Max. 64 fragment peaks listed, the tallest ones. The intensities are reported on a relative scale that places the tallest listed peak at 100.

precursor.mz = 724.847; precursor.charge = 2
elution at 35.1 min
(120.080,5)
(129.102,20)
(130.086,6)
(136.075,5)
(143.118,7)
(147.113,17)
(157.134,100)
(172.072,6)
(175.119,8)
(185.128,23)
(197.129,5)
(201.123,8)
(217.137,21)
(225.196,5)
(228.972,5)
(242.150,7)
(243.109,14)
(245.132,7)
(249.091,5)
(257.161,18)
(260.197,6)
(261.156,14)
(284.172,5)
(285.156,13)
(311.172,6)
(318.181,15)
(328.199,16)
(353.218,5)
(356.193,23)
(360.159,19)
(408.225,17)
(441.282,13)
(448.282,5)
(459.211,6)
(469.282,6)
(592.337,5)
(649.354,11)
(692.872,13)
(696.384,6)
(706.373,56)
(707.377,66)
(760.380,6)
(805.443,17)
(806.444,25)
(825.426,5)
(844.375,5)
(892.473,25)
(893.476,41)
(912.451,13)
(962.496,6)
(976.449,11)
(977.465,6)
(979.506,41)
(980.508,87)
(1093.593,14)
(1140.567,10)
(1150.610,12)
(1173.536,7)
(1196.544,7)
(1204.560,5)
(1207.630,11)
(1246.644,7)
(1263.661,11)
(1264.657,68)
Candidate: MLDLSESTIHM[Oxidation]R (0.90)
Modifications: oxidation on M11 | Intensity explained: 10% | Backbone bonds with an ion: 6 of 11 | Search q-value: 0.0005 | Measured neutral mass: 1447.679 Da
Marked peaks: y1+ +R 175.119, y3+ +HM[Oxidation] 459.211, y6+ +STI 760.380, y8+ +SE 976.449, y10+ +DL 1204.560, b2+ +ML 245.132, b3+ +D 360.159, y7-CH4SO+ 825.426, y8-CH4SO+ 912.451, y10-CH4SO+ 1140.567, a2+ 217.137
Looks chimeric with: AIGGGLSSVGGGSSTIK, 2+, precursor 724.39. Ions: y1+ 147.113, b2+ 185.128, b3+ 242.150, y2+ 260.197, b5+ 356.193, y7+ 649.354, y8+ 706.373, y9+ 805.443, y10+ 892.473, y11+ 979.506, y15+ 1263.661

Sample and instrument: Conditions of this sample: organism: Metallosphaera javensis and Candidatus Micrarchaeota ARM-1; material: whole cells; treatment: co-culture with symbiont ARM-1. The enzyme used for digestion was trypsin. Fragment spectra were generated by HCD and measured on Orbitrap Exploris 480.